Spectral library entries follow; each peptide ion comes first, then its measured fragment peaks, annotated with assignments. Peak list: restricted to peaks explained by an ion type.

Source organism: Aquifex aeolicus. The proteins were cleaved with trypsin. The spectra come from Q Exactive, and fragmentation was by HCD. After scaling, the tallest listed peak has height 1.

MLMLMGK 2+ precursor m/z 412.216
• 186.123;0.063 (y2-H2O)
• 187.108;0.044 (y2-NH3)
• 204.134;0.322 (y2)
• 217.137;1.000 (a2)
• 245.131;0.383 (b2)
• 335.175;0.382 (y3)
• 358.216;0.086 (internal LML)
• 376.173;0.062 (b3)
• 448.258;0.220 (y4)
• 579.300;0.523 (y5)
• 692.382;0.306 (y6)
ID confidence: 99%

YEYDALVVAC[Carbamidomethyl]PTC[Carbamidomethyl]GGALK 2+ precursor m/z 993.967
• 265.118;0.144 (a2)
• 279.097;0.051 (internal YD)
• 293.113;0.352 (b2)
• 300.156;0.087 (internal DAL)
• 350.136;0.169 (internal YDA)
• 399.226;0.065 (internal DALV)
• 445.279;0.110 (y5)
• 456.176;0.055 (b3)
• 463.219;0.117 (internal YDAL)
• 479.177;0.100 (internal EYDA)
• 571.207;0.104 (b4)
• 605.308;0.097 (y6)
• 642.243;0.109 (b5)
• 727.335;0.069 (a6)
• 755.327;0.164 (b6)
• 803.408;0.505 (y8)
• 854.395;0.112 (b7)
• 946.422;0.060 (y9-NH3)
• 963.437;0.454 (y9)
• 1034.475;0.742 (y10)
• 1133.544;1.000 (y11)
• 1232.613;0.582 (y12)
• 1345.705;0.193 (y13)
• 1531.752;0.054 (y15)
ID confidence: 99%

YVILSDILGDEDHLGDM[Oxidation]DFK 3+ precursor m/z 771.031
• 183.113;0.109 (internal LS-H2O)
• 199.180;0.187 (internal IL-CO)
• 201.123;0.243 (internal LS)
• 227.175;0.146 (internal IL)
• 235.144;1.000 (a2)
• 263.138;0.758 (b2)
• 294.181;0.227 (y2)
• 316.149;0.226 (internal LSD)
• 376.222;0.218 (b3)
• 429.234;0.217 (internal ILSD)
• 697.777;0.130 (y12 2+)
• 728.290;0.155 (y6)
• 754.317;0.141 (y13 2+)
• 810.861;0.094 (y14 2+)
• 841.376;0.100 (y7)
• 868.381;0.083 (y15 2+)
• 879.892;0.106 (y16-CH4SO 2+)
• 911.893;0.325 (y16 2+)
• 968.435;0.175 (y17 2+)
• 1024.977;0.151 (y18 2+)
• 1330.551;0.136 (y12-CH4SO)
• 1394.552;0.248 (y12)
• 1507.632;0.103 (y13)
ID confidence: 99%

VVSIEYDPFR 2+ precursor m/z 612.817
• 171.149;0.629 (a2)
• 173.128;0.225 (internal SI-CO)
• 175.119;0.060 (y1)
• 187.107;0.036 (internal VS)
• 199.144;0.288 (b2)
• 201.123;0.081 (internal SI)
• 215.138;0.011 (internal IE-CO)
• 243.134;0.022 (internal IE)
• 268.165;0.131 (b3-H2O)
• 286.176;0.111 (b3)
• 330.166;0.040 (internal SIE)
• 381.249;0.025 (b4-H2O)
• 401.231;0.016 (y3-H2O)
• 402.213;0.066 (y3-NH3)
• 419.240;0.702 (y3)
• 429.234;0.015 (internal VSIE)
• 517.239;0.015 (y4-NH3)
• 534.268;0.060 (y4)
• 697.329;0.242 (y5)
• 808.363;0.028 (y6-H2O)
• 826.372;0.469 (y6)
• 939.455;0.152 (y7)
• 1008.474;0.026 (y8-H2O)
• 1026.488;1.000 (y8)
• 1125.561;0.072 (y9)
ID confidence: 99%

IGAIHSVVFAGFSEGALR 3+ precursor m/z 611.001
• 175.119;0.245 (y1)
• 219.112;0.084 (internal FA)
• 416.261;0.569 (y4)
• 545.305;0.395 (y5)
• 561.315;0.089 (b6-H2O)
• 579.326;0.134 (b6)
• 632.335;1.000 (y6)
• 650.398;0.076 (a7)
• 660.385;0.107 (b7-H2O)
• 678.393;0.205 (b7)
• 777.462;0.415 (b8)
• 779.399;0.230 (y7)
• 836.423;0.795 (y8)
• 907.460;0.309 (y9)
• 924.531;0.184 (b9)
• 995.558;0.087 (b10)
• 1052.588;0.265 (b11)
• 1054.520;0.119 (y10)
ID confidence: 99%

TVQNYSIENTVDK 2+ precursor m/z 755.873
• 173.129;1.000 (a2)
• 201.123;0.320 (b2)
• 228.133;0.064 (internal VQ)
• 243.109;0.230 (internal QN)
• 243.132;0.058 (internal IE)
• 262.140;0.176 (y2)
• 301.186;0.051 (a3)
• 329.182;0.188 (b3)
• 361.208;0.098 (y3)
• 406.171;0.072 (internal QNY)
• 426.198;0.089 (b4-NH3)
• 443.225;0.101 (b4)
• 462.258;0.097 (y4)
• 576.300;0.201 (y5)
• 588.280;0.054 (b5-H2O)
• 589.260;0.084 (b5-NH3)
• 606.294;0.076 (b5)
• 646.809;0.387 (y11-H2O 2+)
• 705.340;0.468 (y6)
• 818.423;0.333 (y7)
• 905.457;0.824 (y8)
• 1068.519;0.367 (y9)
• 1182.565;0.524 (y10)
• 1293.601;0.191 (y11-NH3)
• 1310.630;0.246 (y11)
ID confidence: 99%